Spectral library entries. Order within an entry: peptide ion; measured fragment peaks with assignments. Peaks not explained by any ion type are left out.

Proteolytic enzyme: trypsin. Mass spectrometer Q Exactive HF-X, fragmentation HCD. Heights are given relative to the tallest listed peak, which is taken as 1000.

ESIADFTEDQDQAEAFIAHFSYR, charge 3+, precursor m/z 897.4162
120.08 250 immonium F
173.13 96 internal SI-CO
175.12 136 y1
185.13 76 internal IA
189.09 111 a2
199.07 388 b2-H2O
201.13 86 internal SI
217.08 434 b2
235.11 62 internal FS
244.10 74 internal DQ
300.16 245 internal IAD
312.16 1000 b3-H2O
330.17 359 b3
334.14 73 internal ADF
338.19 82 y2
364.16 83 internal DFT
383.20 277 b4-H2O
401.21 125 b4
425.22 253 y3
498.23 392 b5-H2O
516.24 133 b5
572.29 348 y4
645.30 78 b6-H2O
709.35 424 y5
720.36 83 y12^2
777.88 127 y13^2
780.39 688 y6
833.40 132 y14-NH3^2
841.91 179 y14^2
893.48 281 y7
899.43 334 y15^2
954.94 102 y16-H2O^2
955.44 139 y16-H2O^2 iso1
963.95 372 y16^2
1005.96 102 y17-NH3^2
1014.47 691 y17^2
1040.54 300 y8
1079.00 68 y18-H2O^2
1088.01 397 y18^2
1111.58 289 y9
1136.51 80 y19-H2O^2
1145.53 484 y19^2
1172.04 73 y20-H2O^2
1172.53 83 y20-NH3^2
1181.05 426 y20^2
1240.63 226 y10
1311.67 164 y11
1439.72 111 y12
1554.76 75 y13
How sure: firm

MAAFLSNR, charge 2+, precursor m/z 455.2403
104.05 466 immonium M
112.09 16 immonium R-NH3
115.09 19 internal AA-CO
120.08 141 immonium F
143.08 20 internal AA
158.09 28 y1-NH3
175.09 753 a2
175.12 105 y1
191.12 121 internal AF-CO
202.08 18 internal SN
203.09 634 b2
219.12 76 internal AF
233.17 33 internal FL-CO
261.16 21 internal FL
272.14 36 y2-NH3
274.13 358 b3
289.17 34 y2
290.15 44 internal AAF
318.68 29 y5^2
332.20 17 internal AFL
359.17 69 y3-NH3
376.20 313 y3
393.20 38 a4
403.24 12 internal AAFL
421.20 16 b4
471.27 12 y4-H2O
472.26 39 y4-NH3
489.28 537 y4
618.34 11 y5-H2O
619.33 21 y5-NH3
636.35 577 y5
689.38 16 y6-H2O
690.36 31 y6-NH3
707.39 1000 y6
761.40 15 y7-NH3
778.43 562 y7
How sure: firm

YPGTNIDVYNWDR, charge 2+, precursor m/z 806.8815
136.08 612 immonium Y
155.08 197 internal PG
159.09 189 immonium W
175.12 633 y1
216.10 112 internal TN
228.14 161 internal NI
233.13 432 a2
256.13 196 internal PGT
261.13 231 b2
290.15 94 y2
318.15 164 b3
370.18 205 internal PGTN
419.20 132 b4
476.24 128 y3
483.26 200 internal PGTNI
516.22 127 b5-NH3
590.28 207 y4
598.29 144 internal PGTNID
618.34 142 a6
646.33 96 b6
716.34 237 y12-H2O^2
725.35 952 y12^2
753.34 476 y5
761.36 101 b7
852.41 451 y6
967.44 1000 y7
1080.53 326 y8
1194.57 365 y9
1295.62 137 y10
1352.64 506 y11
How sure: firm

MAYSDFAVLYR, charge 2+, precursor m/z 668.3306
104.05 287 immonium M
120.08 935 immonium F
136.08 1000 immonium Y
175.09 611 a2
175.12 144 y1
203.09 480 b2
213.16 96 internal VL
235.11 97 internal AY
263.11 106 internal DF
338.19 122 y2
366.15 124 b3
451.27 197 y3
550.34 171 y4
621.38 295 y5
768.45 366 y6
883.48 362 y7
970.51 686 y8
1133.58 536 y9
1204.62 195 y10
How sure: firm